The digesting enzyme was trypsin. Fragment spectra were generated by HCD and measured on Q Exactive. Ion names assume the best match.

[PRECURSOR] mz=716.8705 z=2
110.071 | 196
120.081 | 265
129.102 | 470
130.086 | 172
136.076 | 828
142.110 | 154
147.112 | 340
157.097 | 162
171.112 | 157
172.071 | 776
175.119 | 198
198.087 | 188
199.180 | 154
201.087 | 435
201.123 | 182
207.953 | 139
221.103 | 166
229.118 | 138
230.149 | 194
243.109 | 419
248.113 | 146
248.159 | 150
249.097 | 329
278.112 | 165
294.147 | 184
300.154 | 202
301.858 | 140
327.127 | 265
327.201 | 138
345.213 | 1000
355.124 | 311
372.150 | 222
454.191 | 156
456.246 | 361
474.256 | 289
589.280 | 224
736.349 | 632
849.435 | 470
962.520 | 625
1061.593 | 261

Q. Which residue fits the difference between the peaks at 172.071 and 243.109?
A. That is a gap of 71.038, so it matches alanine (A) (residue mass 71.037).

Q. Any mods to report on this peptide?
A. No, there is none to report.

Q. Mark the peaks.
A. 147.112 [y1 +K], 248.159 [y2 +T], 345.213 [y3 +P], 474.256 [y4 +E], 589.280 [y5 +D], 736.349 [y6 +F], 849.435 [y7 +I], 962.520 [y8 +L], 1061.593 [y9 +V], 172.071 [b2 +GN], 243.109 [b3 +A], 372.150 [b4 +E], 129.102 [y1-H2O], 130.086 [y1-NH3], 230.149 [y2-H2O], 327.201 [y3-H2O], 456.246 [y4-H2O], 355.124 [b4-NH3], 454.191 [b5-NH3], 201.087 [internal AE], 201.123 [internal EV-CO], 229.118 [internal EV], 300.154 [internal AEV], 120.081 [imm. F]

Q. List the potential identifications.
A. {"GNAEVLIFDEPTK": "99%"}

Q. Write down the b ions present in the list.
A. b2, b3 and b4.

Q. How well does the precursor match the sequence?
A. Taking 716.8696 as the calculated m/z, the error equals +1.3 ppm.

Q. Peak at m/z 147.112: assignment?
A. m/z: 147.112 | Ion: y1 | Description: the last residue (K), charge 1+